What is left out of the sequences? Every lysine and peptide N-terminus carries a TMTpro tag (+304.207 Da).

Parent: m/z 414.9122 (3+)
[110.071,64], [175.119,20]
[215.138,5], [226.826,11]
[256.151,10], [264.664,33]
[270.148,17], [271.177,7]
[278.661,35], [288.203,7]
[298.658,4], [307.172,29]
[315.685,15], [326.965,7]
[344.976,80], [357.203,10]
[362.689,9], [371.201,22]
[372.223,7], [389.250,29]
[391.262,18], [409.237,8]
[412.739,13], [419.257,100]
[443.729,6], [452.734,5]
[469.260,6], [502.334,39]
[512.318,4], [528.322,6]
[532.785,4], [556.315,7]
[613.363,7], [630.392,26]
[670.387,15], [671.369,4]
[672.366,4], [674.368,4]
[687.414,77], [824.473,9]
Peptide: NHGQITIR
Match confidence: 0.99
Mods: only the fixed ones
Precursor mass error: -1.4 ppm
Intensity explained: 75%
Protein match: Large ribosomal subunit protein uL2 (rplB, Q6MJ17)
Position in protein: 45-52
Species: Bdellovibrio bacteriovorus
Neutral mass: 1241.715 Da
Explained peaks: y1 at 175.119, y2 at 288.203, y3 at 389.250, y4 at 502.334, y5 at 630.392, y6 at 687.414, y7 at 824.473, y7++ at 412.739, b1 at 419.257, b2 at 556.315, b2++ at 278.661, b3++ at 307.172, b4++ at 371.201, y2-NH3 at 271.177, y3-NH3 at 372.223, y5-NH3 at 613.363, y6-NH3 at 670.387, b2-NH3++ at 270.148, b3-NH3++ at 298.658, b4-NH3++ at 362.689, b6-H2O++ at 469.260, a1 at 391.262, a2 at 528.322, precursor-NH3+++ at 409.237, internal IT at 215.138, imm H at 110.071

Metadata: Proteins were digested with trypsin. Instrument for these spectra: Orbitrap Fusion Lumos.